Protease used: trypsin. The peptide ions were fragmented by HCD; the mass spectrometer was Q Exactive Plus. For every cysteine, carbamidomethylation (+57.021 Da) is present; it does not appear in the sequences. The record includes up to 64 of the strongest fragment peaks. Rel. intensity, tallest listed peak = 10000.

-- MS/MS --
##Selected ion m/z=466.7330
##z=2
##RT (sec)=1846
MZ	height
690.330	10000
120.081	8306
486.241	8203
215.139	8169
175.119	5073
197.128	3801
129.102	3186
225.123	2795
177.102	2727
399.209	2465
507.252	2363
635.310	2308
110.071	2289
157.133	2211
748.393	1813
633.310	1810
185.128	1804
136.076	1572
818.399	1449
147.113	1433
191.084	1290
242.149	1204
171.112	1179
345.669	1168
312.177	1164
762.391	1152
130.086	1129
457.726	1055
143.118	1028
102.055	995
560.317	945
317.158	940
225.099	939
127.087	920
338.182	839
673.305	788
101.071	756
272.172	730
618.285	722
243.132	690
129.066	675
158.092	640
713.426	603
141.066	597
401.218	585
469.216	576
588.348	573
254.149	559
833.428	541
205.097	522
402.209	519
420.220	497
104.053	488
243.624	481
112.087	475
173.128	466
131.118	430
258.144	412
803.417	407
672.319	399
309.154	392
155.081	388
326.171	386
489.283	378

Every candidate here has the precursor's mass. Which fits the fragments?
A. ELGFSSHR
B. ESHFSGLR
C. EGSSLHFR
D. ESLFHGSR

Option A. Count the b and y ions that match: 12 for A, 3 for B, 3 for C and 3 for D.

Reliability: 99%
Explained peaks:
| m/z | ion |
|---|---|
| 102.055 | a1 |
| 110.071 | imm(H) |
| 112.087 | imm(R-17) |
| 120.081 | imm(F) |
| 158.092 | y1-17 |
| 175.119 | y1 |
| 177.102 | int(GF-28) |
| 205.097 | int(GF) |
| 215.139 | a2 |
| 225.099 | int(SH) |
| 225.123 | b2-18 |
| 243.132 | b2 |
| 243.624 | y4^2+ |
| 312.177 | y2 |
| 317.158 | y5^2+ |
| 345.669 | y6^2+ |
| 399.209 | y3 |
| 402.209 | y7^2+ |
| 457.726 | parent-18^2+ |
| 469.216 | y4-17 |
| 486.241 | y4 |
| 633.310 | y5 |
| 672.319 | y6-18 |
| 673.305 | y6-17 |
| 690.330 | y6 |
| 803.417 | y7 |
Probable co-eluting peptide: VAAMSVAQR [z=2] - b2 171.112, b3 242.149, y5 560.317, y7 762.391, y8 833.428